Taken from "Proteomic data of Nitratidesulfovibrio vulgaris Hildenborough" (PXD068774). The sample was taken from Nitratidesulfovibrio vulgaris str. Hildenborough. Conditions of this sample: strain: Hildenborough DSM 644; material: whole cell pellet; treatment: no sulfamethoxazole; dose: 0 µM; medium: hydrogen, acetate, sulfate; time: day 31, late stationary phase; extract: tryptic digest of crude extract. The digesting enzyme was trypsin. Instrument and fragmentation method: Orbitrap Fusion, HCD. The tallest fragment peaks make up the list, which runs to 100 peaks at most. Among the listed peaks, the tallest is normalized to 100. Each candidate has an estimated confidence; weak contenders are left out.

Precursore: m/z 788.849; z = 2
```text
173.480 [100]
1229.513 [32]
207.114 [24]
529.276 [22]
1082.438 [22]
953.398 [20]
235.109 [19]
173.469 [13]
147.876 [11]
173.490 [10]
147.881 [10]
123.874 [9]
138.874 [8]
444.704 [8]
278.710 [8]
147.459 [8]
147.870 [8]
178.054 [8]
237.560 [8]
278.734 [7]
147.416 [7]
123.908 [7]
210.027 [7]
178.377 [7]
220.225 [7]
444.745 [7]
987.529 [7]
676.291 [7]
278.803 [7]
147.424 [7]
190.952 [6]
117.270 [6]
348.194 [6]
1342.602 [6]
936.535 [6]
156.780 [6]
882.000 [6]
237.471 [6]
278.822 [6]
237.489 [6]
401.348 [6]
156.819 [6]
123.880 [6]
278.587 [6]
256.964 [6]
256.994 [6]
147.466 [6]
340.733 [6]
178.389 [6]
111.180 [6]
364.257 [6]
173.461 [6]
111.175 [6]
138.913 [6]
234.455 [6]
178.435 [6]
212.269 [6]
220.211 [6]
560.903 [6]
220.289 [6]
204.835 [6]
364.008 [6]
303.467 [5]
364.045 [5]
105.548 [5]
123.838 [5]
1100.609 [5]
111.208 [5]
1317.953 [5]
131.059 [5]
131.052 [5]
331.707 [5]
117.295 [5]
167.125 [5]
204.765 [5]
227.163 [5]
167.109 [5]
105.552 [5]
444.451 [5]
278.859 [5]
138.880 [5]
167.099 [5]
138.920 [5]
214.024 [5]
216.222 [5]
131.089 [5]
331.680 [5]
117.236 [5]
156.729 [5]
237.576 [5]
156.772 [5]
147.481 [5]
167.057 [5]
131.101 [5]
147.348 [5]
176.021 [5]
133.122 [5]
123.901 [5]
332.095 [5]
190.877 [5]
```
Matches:
- AYIFENYEDAEGR: fairly confident
Modified residues: none; Theoretical neutral mass: 1575.6842 Da; Protein match: histidine kinase (DVU_2412, Q729D9); Species: Nitratidesulfovibrio vulgaris; Order not shown by the fragments: A1-Y2, N6-Y7, E8-R13
Fragment matches: 207.114 = a2, 235.109 = b2, 348.194 = b3, 676.291 = y6, 953.398 = y8, 1082.438 = y9, 1229.513 = y10, 1342.602 = y11